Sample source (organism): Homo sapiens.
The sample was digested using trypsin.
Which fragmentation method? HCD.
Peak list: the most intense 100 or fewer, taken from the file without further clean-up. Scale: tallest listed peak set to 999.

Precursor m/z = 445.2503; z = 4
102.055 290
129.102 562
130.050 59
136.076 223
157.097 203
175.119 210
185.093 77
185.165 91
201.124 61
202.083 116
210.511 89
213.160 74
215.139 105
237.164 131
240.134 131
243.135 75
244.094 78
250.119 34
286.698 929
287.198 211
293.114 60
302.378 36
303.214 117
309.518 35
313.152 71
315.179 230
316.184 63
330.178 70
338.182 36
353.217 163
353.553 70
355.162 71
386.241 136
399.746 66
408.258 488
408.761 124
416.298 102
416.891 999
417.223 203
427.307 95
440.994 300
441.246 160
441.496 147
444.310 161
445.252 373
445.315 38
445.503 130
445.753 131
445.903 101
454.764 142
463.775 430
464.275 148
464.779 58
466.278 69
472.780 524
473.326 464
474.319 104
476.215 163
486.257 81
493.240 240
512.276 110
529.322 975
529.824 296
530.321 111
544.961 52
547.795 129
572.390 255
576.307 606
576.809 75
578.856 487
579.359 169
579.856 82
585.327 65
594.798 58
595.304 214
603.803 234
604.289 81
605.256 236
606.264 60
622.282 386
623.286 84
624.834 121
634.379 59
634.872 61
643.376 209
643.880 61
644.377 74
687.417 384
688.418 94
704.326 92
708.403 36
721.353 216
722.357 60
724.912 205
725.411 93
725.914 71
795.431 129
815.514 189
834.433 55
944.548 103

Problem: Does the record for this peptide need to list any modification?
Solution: No, none.

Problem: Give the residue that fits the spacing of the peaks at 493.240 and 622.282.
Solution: gap=129.042; residue=glutamate (E); residue mass=129.043

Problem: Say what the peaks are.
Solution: y1 +R (175.119), y2 +K (303.214), y3 +L (416.298), y4++ +G (237.164), y5 +V (572.390), y5++ (286.698), y6 +D (687.417), y7 +K (815.514), y7++ (408.258), y8 +E (944.548), y8++ (472.780), y9++ +L (529.322), y9+++ (353.217), y10++ +V (578.856), y10+++ (386.241), y11++ +E (643.376), y12++ +Y (724.912), b3 +KSN (330.178), b4 +Y (493.240), b5 +E (622.282), b6 +V (721.353), b7 +L (834.433), b10++ +EKD (603.803), y7-NH3++ (399.746), y8-H2O++ (463.775), y11-H2O++ (634.379), y11-NH3++ (634.872), b3-NH3 (313.152), b4-NH3 (476.215), b5-NH3 (605.256), b6-NH3 (704.326), b10-H2O++ (594.798), prec-NH3++++ (440.994), prec++++ (445.252), internal VG-CO (129.102), internal VG (157.097), internal VL-CO (185.165), internal SN (202.083), internal VL (213.160), internal LE-CO (215.139), internal LE (243.135), internal YE (293.114), internal LEKD (486.257), imm E (102.055), imm Y (136.076), y5++ isotope (287.198), y9+++ isotope (353.553), y7++ isotope (408.761), prec-NH3++++ isotope (441.246), prec-NH3++++ 2nd isotope (441.496), prec++++ isotope (445.503), prec++++ 2nd isotope (445.753), y8-H2O++ isotope (464.275), y8-H2O++ 2nd isotope (464.779), y9++ isotope (529.824), y9++ 2nd isotope (530.321), y10++ isotope (579.359), y10++ 2nd isotope (579.856), b5-NH3 isotope (606.264), b5 isotope (623.286), y11++ isotope (643.880), y11++ 2nd isotope (644.377), y6 isotope (688.418), b6 isotope (722.357), y12++ isotope (725.411), y12++ 2nd isotope (725.914)

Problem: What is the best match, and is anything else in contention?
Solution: KSNYEVLEKDVGLKR
Chance of being right: 99%